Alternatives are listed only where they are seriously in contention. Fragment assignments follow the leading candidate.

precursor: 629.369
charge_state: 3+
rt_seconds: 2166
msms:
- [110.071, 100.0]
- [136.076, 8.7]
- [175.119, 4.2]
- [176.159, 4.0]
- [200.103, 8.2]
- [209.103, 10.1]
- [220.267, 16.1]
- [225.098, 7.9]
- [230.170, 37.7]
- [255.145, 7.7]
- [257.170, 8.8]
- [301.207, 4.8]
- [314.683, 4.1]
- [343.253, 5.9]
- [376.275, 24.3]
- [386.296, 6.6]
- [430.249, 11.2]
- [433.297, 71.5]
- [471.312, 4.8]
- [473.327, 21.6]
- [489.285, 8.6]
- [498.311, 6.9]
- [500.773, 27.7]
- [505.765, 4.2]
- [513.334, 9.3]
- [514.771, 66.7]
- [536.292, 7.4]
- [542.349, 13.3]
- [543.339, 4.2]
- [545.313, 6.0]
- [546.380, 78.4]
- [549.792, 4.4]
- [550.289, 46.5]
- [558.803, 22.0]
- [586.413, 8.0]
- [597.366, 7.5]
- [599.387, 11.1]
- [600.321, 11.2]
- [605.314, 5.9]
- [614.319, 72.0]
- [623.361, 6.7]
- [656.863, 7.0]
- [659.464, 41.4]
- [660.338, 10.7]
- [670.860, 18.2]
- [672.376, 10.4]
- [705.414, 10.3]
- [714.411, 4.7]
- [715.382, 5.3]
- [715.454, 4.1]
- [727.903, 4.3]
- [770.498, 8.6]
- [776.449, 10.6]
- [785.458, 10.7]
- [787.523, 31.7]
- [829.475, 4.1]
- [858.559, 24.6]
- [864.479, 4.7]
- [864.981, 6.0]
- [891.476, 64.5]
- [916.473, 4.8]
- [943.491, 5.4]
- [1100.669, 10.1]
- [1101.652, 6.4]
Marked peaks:
110.07: Imm-H
136.08: Imm-Y
200.10: internal AQ
209.10: internal HA
230.17: intact tag
376.28: y1
433.30: y2
471.31: b3
498.31: y7(2+)
505.77: b8-18(2+)
514.77: b8(2+)
542.35: b4
546.38: y3
550.29: b9(2+)
605.31: b10-18(2+)
614.32: b10(2+)
623.36: parent-18(3+)
659.46: y4
670.86: b11(2+)
705.41: b5
770.50: y5-17
776.45: b6
787.52: y5
858.56: y6
891.48: b7
Best match: (tmt)-GIAAYADHAQILGK(tmt) (very high, 99%)
PTMs: a TMT 6/10/11-plex tag on the N-terminus and a TMT 6/10/11-plex tag on K14; Formula: C80[13C]8H142N20[15N]2O23; Calculated mass: 1885.0827 Da; Bonds covered: 11 of 13; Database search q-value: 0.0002; Order not shown by the fragments: G1-A3

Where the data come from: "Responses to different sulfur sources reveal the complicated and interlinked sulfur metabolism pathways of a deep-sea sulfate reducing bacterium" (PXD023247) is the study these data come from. Organism(s): Oceanidesulfovibrio marinus. The sample: run type: fraction series; strain: CS1; material: cells. Digest: trypsin. The instrument was Q Exactive Plus, and the fragmentation method was HCD.